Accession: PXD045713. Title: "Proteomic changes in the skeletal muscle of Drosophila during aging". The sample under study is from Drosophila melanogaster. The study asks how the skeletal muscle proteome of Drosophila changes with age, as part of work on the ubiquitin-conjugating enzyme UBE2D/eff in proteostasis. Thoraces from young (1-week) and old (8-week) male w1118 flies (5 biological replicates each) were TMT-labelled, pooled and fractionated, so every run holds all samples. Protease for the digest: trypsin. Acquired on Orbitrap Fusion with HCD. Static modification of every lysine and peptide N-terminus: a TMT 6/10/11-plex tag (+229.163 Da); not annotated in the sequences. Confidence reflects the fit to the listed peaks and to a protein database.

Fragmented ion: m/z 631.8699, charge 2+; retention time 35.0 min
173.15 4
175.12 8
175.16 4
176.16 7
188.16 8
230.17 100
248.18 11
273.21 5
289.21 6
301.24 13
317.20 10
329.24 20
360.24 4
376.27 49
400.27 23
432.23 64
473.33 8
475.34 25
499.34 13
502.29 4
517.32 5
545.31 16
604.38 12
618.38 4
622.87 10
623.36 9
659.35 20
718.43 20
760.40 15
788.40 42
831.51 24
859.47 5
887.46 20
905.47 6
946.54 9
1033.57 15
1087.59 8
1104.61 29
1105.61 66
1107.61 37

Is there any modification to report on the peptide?
No modification to report.

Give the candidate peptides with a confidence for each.
SDINEVK (0.99)

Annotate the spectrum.
376.27 is y1 | 475.34 is y2 | 604.38 is y3 | 718.43 is y4 | 831.51 is y5 | 946.54 is y6 | 317.20 is b1 | 432.23 is b2 | 545.31 is b3 | 659.35 is b4 | 788.40 is b5 | 887.46 is b6 | 289.21 is a1 | 517.32 is a3 | 760.40 is a5 | 859.47 is a6 | 622.87 is precursor-H2O(2+) | 623.36 is precursor-NH3(2+) | 230.17 is intact tag